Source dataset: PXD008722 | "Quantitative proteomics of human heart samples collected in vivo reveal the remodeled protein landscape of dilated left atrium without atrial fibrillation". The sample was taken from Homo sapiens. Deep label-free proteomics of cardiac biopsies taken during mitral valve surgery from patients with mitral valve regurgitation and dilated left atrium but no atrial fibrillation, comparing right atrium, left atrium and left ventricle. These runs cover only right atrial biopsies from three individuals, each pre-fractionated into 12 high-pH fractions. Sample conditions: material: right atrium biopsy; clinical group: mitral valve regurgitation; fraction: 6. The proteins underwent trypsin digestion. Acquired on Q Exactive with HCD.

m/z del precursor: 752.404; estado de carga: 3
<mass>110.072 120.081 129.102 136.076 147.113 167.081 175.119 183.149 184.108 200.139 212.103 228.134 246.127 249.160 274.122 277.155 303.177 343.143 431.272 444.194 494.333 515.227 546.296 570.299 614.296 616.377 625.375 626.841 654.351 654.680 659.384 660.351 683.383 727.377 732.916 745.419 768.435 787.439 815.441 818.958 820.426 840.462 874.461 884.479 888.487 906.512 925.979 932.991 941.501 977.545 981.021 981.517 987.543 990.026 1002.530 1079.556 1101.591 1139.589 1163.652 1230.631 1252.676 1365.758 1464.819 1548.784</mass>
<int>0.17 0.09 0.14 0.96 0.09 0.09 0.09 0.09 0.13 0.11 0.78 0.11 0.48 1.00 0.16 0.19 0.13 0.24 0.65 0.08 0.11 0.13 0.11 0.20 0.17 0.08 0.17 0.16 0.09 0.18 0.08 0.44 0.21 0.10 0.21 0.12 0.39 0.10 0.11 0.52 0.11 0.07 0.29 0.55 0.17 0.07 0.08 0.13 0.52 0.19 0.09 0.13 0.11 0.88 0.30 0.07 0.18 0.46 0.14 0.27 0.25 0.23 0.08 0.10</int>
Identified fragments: y1 at 147.113; y3 at 431.272; y4 at 546.296; y5 at 659.384; y6 at 787.439; y7 at 888.487; y8 at 1002.530; y9 at 1139.589; y9^2 at 570.299; y10 at 1252.676; y10^2 at 626.841; y11 at 1365.758; y11^2 at 683.383; y12 at 1464.819; y12^2 at 732.916; y13^2 at 768.435; y14^2 at 818.958; y15^2 at 884.479; y16^2 at 941.501; y17^2 at 990.026; y17^3 at 660.351; b2 at 277.155; y1-18 at 129.102; y16-17^2 at 932.991; y17-18^2 at 981.021; y17-17^2 at 981.517; a2 at 249.160; int. PN-28 at 184.108; int. PN at 212.103; int. PNM at 343.143; int. PNMT at 444.194; int. PNMTA at 515.227; int. PNMTAV at 614.296; imm H at 110.072; imm Y at 136.076
What it could be:
- LYPNMTAVLLHNTQLDQRK | 99%
Chemical formula: C99H163N29O29S
Explained intensity: 73%
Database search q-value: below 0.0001
Source protein: Polyribonucleotide nucleotidyltransferase 1, mitochondrial (PNPT1, Q8TCS8)
Position in protein: 698-716
Taxon: Homo sapiens